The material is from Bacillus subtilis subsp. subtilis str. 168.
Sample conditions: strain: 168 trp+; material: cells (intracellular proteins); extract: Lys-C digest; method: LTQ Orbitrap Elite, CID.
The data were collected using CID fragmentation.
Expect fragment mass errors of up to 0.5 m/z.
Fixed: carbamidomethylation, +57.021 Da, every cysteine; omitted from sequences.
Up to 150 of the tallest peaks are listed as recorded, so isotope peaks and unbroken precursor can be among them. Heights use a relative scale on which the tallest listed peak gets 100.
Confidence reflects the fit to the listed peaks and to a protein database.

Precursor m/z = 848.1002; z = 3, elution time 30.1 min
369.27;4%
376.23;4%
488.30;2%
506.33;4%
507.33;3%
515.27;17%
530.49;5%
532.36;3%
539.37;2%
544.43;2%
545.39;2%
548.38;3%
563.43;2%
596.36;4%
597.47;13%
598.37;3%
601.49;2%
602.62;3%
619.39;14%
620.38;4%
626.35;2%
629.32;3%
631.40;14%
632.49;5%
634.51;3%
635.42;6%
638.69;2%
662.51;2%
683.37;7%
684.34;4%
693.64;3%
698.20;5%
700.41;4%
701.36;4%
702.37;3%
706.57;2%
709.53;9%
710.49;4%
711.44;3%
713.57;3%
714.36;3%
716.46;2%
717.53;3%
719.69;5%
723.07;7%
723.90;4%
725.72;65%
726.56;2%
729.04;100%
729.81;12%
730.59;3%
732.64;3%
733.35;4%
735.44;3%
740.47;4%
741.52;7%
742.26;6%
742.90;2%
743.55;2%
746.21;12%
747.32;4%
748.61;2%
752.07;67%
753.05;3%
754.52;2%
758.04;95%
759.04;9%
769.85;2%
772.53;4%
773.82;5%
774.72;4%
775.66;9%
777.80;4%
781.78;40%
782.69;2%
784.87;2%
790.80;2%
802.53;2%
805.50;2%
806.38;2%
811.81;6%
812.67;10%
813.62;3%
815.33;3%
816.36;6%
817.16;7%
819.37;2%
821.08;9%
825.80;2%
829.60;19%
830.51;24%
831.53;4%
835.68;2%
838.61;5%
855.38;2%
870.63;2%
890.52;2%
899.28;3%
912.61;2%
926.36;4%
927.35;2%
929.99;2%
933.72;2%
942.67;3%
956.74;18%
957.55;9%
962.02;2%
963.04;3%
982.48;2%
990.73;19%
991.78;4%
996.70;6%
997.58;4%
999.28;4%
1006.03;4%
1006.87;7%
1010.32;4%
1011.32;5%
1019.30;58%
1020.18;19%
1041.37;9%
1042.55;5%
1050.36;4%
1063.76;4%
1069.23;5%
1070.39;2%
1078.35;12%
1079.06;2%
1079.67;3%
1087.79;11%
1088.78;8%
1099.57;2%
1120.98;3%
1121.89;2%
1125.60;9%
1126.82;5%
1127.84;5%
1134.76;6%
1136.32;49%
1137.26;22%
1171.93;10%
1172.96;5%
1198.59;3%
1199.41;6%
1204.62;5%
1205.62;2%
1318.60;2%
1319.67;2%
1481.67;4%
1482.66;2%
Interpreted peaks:
  369.27 b4
  506.33 b5
  515.27 y5-NH3 or b11-H2O(2+)
  532.36 y5
  631.40 y6
  632.49 y6+i
  709.53 b14(2+)
  725.72 y20(3+)
  746.21 y7
  747.32 y7+i
  758.04 y21(3+)
  781.78 y22(3+)
  956.74 b18(2+)
  990.73 y18(2+)
  1019.30 y19(2+)
  1078.35 b21(2+)
  1087.79 y20(2+)
  1125.60 y10
  1136.32 y21(2+)
  1171.93 y22(2+)
Sequence: SLAPHGGTLVNRVDESYDVSGIQK
Estimated confidence: 99%
Mods: none; Molecular formula: C109H176N32O38; Calculated monoisotopic mass: 2541.2823 Da; Explained intensity: 38%; Measured neutral mass: 2541.279 Da